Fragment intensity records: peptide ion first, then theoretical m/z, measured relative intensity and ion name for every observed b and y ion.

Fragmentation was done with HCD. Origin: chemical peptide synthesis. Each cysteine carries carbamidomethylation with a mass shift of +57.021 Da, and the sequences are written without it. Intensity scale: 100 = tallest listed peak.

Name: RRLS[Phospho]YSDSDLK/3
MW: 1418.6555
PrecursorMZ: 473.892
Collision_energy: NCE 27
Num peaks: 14
147.113 32 y1
157.108 2 b2(2+)
213.650 1 b3(2+)
260.197 91 y2
297.150 5 b4(2+)
422.197 2 b6(2+)
426.294 2 b3
462.256 8 y4
479.711 15 b7(2+)
577.283 3 y5
580.740 100 b9(2+)
637.282 5 b10(2+)
664.315 5 y6
827.378 4 y7

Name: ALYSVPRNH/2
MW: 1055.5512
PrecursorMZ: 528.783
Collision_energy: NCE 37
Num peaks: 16
156.077 18 y1
185.128 28 b2
262.140 7 y4(2+)
270.120 6 y2
311.675 4 y5(2+)
348.192 5 b3
355.191 2 y6(2+)
426.221 3 y3
435.224 3 b4
436.722 5 y7(2+)
523.274 100 y4
622.342 20 y5
709.374 68 y6
872.437 48 y7
901.489 2 b8
985.521 1 y8

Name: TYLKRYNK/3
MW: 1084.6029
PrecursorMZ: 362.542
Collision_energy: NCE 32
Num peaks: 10
147.113 35 y1
261.156 8 y2
265.118 8 b2
290.664 8 y4(2+)
354.711 22 y5(2+)
411.253 84 y6(2+)
492.785 30 y7(2+)
580.320 84 y4
708.415 100 y5
821.499 27 y6

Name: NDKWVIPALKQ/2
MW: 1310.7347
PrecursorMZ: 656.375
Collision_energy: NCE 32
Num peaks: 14
147.076 43 y1
230.077 6 b2
275.171 43 y2
358.172 16 b3
388.255 13 y3
544.251 35 b4
556.345 100 y5
643.320 37 b5
669.429 32 y6
756.404 33 b6
768.498 15 y7
924.494 25 b8
954.577 31 y8
1037.578 18 b9

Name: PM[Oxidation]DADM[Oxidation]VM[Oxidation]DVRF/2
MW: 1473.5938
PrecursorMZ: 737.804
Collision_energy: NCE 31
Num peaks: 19
245.095 44 b2
322.187 20 y2
360.122 23 b3
421.256 100 y3
431.159 12 b4
536.283 10 y4
546.186 17 b5
655.265 3 b11(2+)
683.318 16 y5
689.278 4 y11(2+)
693.222 4 b6
782.387 14 y6
792.290 3 b7
929.422 11 y7
1044.449 13 y8
1054.353 7 b9
1115.486 12 y9
1230.513 23 y10
1377.548 4 y11

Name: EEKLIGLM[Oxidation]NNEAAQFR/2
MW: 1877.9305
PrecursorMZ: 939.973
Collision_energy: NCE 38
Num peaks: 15
175.119 41 y1
259.092 15 b2
322.187 15 y2
387.187 30 b3
450.246 17 y3
500.271 100 b4
521.283 22 y4
592.320 48 y5
613.356 9 b5
721.363 17 y6
835.406 22 y7
949.449 41 y8
1096.484 9 y9
1266.590 50 y11
1379.674 15 y12

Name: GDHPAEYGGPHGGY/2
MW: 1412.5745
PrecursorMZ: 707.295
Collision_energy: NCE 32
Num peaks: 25
173.056 2 b2
182.081 11 y1
296.124 2 y3
310.115 99 b3
407.167 5 b4
433.183 10 y4
442.680 3 b9(2+)
478.204 6 b5
530.236 12 y5
552.741 17 y11(2+)
559.736 20 b11(2+)
587.257 9 y6
588.247 12 b12(2+)
607.247 8 b6
616.758 8 b13(2+)
621.270 16 y12(2+)
644.279 19 y7
770.310 4 b7
807.342 18 y8
827.332 2 b8
884.353 16 b9
936.385 12 y9
981.406 4 b10
1007.422 19 y10
1104.474 100 y11

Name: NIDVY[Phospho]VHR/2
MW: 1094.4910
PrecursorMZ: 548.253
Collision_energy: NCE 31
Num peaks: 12
175.119 12 y1
228.134 15 b2
312.178 7 y2
343.161 9 b3
377.176 5 y5(2+)
411.246 6 y3
434.689 8 y6(2+)
491.231 5 y7(2+)
654.276 25 y4
753.344 25 y5
868.371 100 y6
981.455 2 y7